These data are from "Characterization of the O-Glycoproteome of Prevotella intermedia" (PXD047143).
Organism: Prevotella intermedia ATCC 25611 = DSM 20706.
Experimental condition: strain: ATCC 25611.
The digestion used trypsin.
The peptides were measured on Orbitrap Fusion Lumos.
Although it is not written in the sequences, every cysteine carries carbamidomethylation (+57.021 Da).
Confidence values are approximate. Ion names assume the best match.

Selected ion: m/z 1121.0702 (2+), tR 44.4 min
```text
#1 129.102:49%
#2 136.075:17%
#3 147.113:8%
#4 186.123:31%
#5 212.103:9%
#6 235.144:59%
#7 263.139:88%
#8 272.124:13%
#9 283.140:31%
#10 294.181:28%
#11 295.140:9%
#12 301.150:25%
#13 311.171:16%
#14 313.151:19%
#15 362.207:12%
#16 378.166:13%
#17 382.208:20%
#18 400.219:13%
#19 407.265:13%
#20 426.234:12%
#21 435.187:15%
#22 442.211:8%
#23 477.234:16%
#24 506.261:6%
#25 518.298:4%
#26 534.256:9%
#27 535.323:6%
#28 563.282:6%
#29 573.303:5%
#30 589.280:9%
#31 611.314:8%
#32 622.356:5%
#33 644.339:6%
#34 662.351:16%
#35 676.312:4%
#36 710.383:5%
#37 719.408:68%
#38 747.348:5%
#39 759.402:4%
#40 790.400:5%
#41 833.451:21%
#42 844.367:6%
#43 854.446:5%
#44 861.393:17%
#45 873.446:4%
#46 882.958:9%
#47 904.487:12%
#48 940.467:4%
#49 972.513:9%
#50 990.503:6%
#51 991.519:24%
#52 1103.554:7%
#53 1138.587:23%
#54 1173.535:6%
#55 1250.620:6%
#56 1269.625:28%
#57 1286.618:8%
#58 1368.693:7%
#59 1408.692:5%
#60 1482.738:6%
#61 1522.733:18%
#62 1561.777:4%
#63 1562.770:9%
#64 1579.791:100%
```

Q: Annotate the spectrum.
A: y14 at 1579.791; b2 at 263.139; y6 at 719.408; a2 at 235.144; y1-H2O at 129.102; GK internal at 186.123; ANP internal at 283.140; y11 at 1269.625; y2 at 294.181; DGK internal at 301.150; y9 at 991.519; y10 at 1138.587; y7 at 833.451; PSQ internal at 313.151; b14 at 1522.733; immonium Y at 136.075; b4 at 477.234; b6 at 662.351; PNV internal at 311.171; YVDG internal at 435.187; YVD internal at 378.166; VDGK internal at 400.219; VDG internal at 272.124; y3 at 407.265; PSQI internal at 426.234; y8 at 904.487; b3 at 362.207; b5 at 534.256; PNVMF internal at 589.280; PN internal at 212.103; y14-NH3 at 1562.770; b9 at 972.513; PSQ-H2O internal at 295.140; y16(2+) at 882.958; y1 at 147.113; PNVM internal at 442.211; b10 at 1103.554; y12 at 1368.693; a5 at 506.261; b6-H2O at 644.339; y4 at 535.323; b11 at 1250.620; y13 at 1482.738; y5 at 622.356; b13 at 1408.692; y15(2+) at 854.446; PSQIF internal at 573.303; y14(2+) at 790.400; b8 at 873.446; y14-H2O at 1561.777; b7 at 759.402; y4-NH3 at 518.298; y17(2+) at 940.467; PNVMFS internal at 676.312

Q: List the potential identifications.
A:
* VYVDGKPNVMFSANPSQIFK (prob. 0.99)

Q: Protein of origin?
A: TonB-dependent receptor (CTM58_07905, A0A2M8TVP5), residues 178 to 197 (shared; other genes: 13).

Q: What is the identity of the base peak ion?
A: m/z 1579.791 = y14; the last 14 residues (PNVMFSANPSQIFK), charge 1+.